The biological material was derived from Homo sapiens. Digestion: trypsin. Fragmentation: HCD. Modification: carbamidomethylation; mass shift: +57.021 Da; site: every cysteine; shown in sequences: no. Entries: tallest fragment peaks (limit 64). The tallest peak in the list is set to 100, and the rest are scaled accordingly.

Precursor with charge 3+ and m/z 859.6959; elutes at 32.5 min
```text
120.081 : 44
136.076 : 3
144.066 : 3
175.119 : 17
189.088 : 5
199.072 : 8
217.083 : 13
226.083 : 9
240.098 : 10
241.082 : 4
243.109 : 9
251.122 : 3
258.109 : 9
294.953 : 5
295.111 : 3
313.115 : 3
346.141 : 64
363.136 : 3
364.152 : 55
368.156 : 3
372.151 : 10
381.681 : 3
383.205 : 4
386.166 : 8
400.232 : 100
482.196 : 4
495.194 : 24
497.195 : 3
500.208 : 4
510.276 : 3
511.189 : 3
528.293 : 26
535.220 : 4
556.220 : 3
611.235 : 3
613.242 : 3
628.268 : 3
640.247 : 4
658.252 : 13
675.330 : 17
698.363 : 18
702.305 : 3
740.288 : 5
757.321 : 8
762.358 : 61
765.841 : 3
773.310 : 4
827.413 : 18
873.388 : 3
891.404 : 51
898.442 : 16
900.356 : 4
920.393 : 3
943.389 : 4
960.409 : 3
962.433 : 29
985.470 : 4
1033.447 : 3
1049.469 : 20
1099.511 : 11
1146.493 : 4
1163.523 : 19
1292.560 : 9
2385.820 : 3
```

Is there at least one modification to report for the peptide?
Yes, it bears oxidation on M17.

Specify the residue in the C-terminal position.
R, arginine.

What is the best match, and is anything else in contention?
DTFMYNQEQQENSAESM[+15.9949]QPQR
Reliability: secure, 99%

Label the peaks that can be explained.
175.119 → y1
400.232 → y3
528.293 → y4
675.330 → y5
762.358 → y6
381.681 → y6 2+
891.404 → y7
962.433 → y8
1049.469 → y9
1163.523 → y10
1292.560 → y11
960.409 → y16 2+
217.083 → b2
364.152 → b3
495.194 → b4
658.252 → b5
900.356 → b7
383.205 → y3-NH3
510.276 → y4-H2O
698.363 → y6-CH4SO
873.388 → y7-H2O
898.442 → y8-CH4SO
985.470 → y9-CH4SO
1099.511 → y10-CH4SO
1146.493 → y10-NH3
702.305 → y12-NH3 2+
765.841 → y13-H2O 2+
1033.447 → y17-NH3 2+
199.072 → b2-H2O
346.141 → b3-H2O
640.247 → b5-H2O
189.088 → a2
240.098 → int QE-H2O
243.109 → int NQ
258.109 → int QE
295.111 → int MY
363.136 → int SM[+15.9949]Q
368.156 → int QEQ-H2O
372.151 → int NQE
386.166 → int QEQ
535.220 → int YNQE
120.081 → imm F
136.076 → imm Y

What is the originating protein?
Nuclear receptor subfamily 1 group D member 2 (NR1D2, Q14995), residues 263 to 283.